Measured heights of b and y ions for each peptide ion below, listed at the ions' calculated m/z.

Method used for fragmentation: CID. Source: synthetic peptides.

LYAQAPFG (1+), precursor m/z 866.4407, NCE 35
277.155 <2> [b2]
320.160 <16> [y3]
348.192 <12> [b3]
391.198 <17> [y4]
476.250 <3> [b4]
519.256 <27> [y5]
547.287 <100> [b5]
590.293 <10> [y6]
644.340 <6> [b6]
753.357 <1> [y7]
791.409 <20> [b7]

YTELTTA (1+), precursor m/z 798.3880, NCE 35
265.118 <7> [b2]
292.150 <2> [y3]
394.161 <21> [b3]
405.234 <12> [y4]
507.245 <62> [b4]
534.277 <12> [y5]
608.293 <100> [b5]
635.325 <2> [y6]
709.340 <84> [b6]

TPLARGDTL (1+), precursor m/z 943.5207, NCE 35
312.192 <2> [b3]
383.229 <3> [b4]
539.330 <15> [b5]
561.299 <4> [y5]
596.352 <3> [b6]
632.336 <7> [y6]
711.378 <100> [b7]
745.420 <8> [y7]
812.426 <9> [b8]
842.473 <5> [y8]

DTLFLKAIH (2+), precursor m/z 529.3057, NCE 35
156.077 <22> [y1]
217.082 <10> [b2]
234.650 <1> [y4++]
269.161 <7> [y2]
291.192 <1> [y5++]
330.166 <16> [b3]
340.198 <18> [y3]
364.726 <32> [y6++]
421.268 <81> [y7++]
451.771 <2> [b8++]
468.293 <52> [y4]
471.792 <69> [y8++]
477.234 <20> [b4]
581.377 <78> [y5]
590.318 <16> [b5]
718.413 <4> [b6]
728.445 <100> [y6]
789.451 <18> [b7]
841.529 <20> [y7]
902.535 <66> [b8]

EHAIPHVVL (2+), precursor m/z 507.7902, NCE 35
231.170 <6> [y2]
267.109 <4> [b2]
338.146 <2> [b3]
343.174 <5> [b6++]
392.709 <11> [b7++]
442.243 <92> [b8++]
443.269 <18> [y8++]
451.230 <100> [b4]
564.350 <20> [y5]
677.434 <3> [y6]
685.342 <2> [b6]
748.472 <7> [y7]
784.410 <5> [b7]

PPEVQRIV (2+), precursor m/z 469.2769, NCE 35
195.113 <2> [b2]
324.155 <3> [b3]
354.195 <12> [b6++]
387.271 <3> [y3]
410.737 <6> [b7++]
420.751 <100> [y7++]
423.224 <3> [b4]
515.330 <8> [y4]
614.398 <16> [y5]
743.441 <11> [y6]
840.494 <23> [y7]

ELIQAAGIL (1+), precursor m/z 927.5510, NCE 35
484.277 <2> [b4]
555.314 <9> [b5]
572.340 <3> [y6]
626.351 <9> [b6]
683.372 <16> [b7]
685.424 <3> [y7]
796.456 <100> [b8]

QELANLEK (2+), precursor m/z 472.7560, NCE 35
147.113 <10> [y1]
258.108 <20> [b2]
276.155 <14> [y2]
344.205 <37> [y6++]
371.193 <14> [b3]
389.239 <43> [y3]
442.230 <4> [b4]
503.282 <100> [y4]
556.273 <3> [b5]
574.320 <57> [y5]
687.404 <34> [y6]
798.399 <16> [b7]
816.446 <36> [y7]

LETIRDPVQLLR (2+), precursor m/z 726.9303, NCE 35
243.134 <6> [b2]
288.203 <3> [y2]
344.182 <8> [b3]
401.287 <6> [y3]
413.227 <2> [b7++]
420.751 <3> [y7++]
457.266 <3> [b4]
462.761 <3> [b8++]
498.801 <3> [y8++]
526.790 <10> [b9++]
529.346 <9> [y4]
555.343 <11> [y9++]
583.332 <11> [b10++]
605.867 <100> [y10++]
613.367 <37> [b5]
628.414 <6> [y5]
639.874 <6> [b11++]
670.388 <9> [y11++]
728.394 <1> [b6]
825.446 <3> [b7]
840.494 <28> [y7]
924.515 <12> [b8]
996.595 <2> [y8]
1052.573 <16> [b9]
1109.679 <2> [y9]
1165.658 <12> [b10]
1210.727 <2> [y10]
1278.742 <27> [b11]

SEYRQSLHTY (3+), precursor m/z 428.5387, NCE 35
182.081 <1> [y1]
217.082 <31> [b2]
268.627 <3> [b4++]
283.129 <6> [y2]
332.656 <4> [b5++]
376.172 <3> [b6++]
420.188 <1> [y3]
452.735 <9> [y7++]
501.244 <7> [b8++]
534.267 <100> [y8++]
551.767 <4> [b9++]
598.788 <13> [y9++]
620.304 <4> [y5]

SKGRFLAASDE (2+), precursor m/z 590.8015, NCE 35
216.134 <3> [b2]
263.087 <12> [y2]
345.208 <5> [b6++]
350.119 <10> [y3]
380.727 <6> [b7++]
416.245 <19> [b8++]
421.157 <11> [y4]
429.257 <6> [b4]
459.761 <25> [b9++]
483.238 <4> [y9++]
492.194 <13> [y5]
517.275 <100> [b10++]
547.285 <20> [y10++]
576.325 <10> [b5]
605.278 <2> [y6]
689.409 <30> [b6]
752.346 <2> [y7]
760.446 <35> [b7]
831.484 <46> [b8]
918.516 <12> [b9]
965.469 <27> [y9]
1033.542 <6> [b10]

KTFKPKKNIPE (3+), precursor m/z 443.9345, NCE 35
245.113 <28> [y2]
364.719 <1> [y6++]
365.734 <10> [b6++]
377.218 <1> [b3]
413.245 <3> [y7++]
429.782 <4> [b7++]
477.293 <3> [y8++]
505.313 <1> [b4]
543.345 <16> [b9++]
550.827 <10> [y9++]
591.872 <9> [b10++]
600.335 <3> [y5]
601.351 <100> [y10++]
602.366 <14> [b5]
825.483 <4> [y7]

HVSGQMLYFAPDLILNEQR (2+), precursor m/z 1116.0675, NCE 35
432.220 <2> [y3]
509.247 <5> [b5]
546.263 <6> [y4]
616.300 <2> [b11++]
640.287 <7> [b6]
659.347 <13> [y5]
753.371 <22> [b7]
772.431 <6> [y6]
786.898 <1> [b14++]
885.515 <29> [y7]
900.461 <2> [b16++]
916.435 <34> [b8]
925.977 <2> [y15++]
998.004 <3> [y17++]
1000.542 <5> [y8]
1029.012 <2> [b18++]
1047.538 <4> [y18++]
1063.503 <41> [b9]
1097.595 <100> [y9]
1134.540 <46> [b10]
1168.632 <61> [y10]
1231.593 <2> [b11]
1315.700 <44> [y11]
1346.620 <12> [b12]
1459.704 <5> [b13]
1478.764 <39> [y12]
1572.788 <9> [b14]
1591.848 <17> [y13]
1685.872 <4> [b15]
1722.888 <7> [y14]
1799.915 <2> [b16]
1907.968 <4> [y16]
1928.958 <3> [b17]
1995.000 <17> [y17]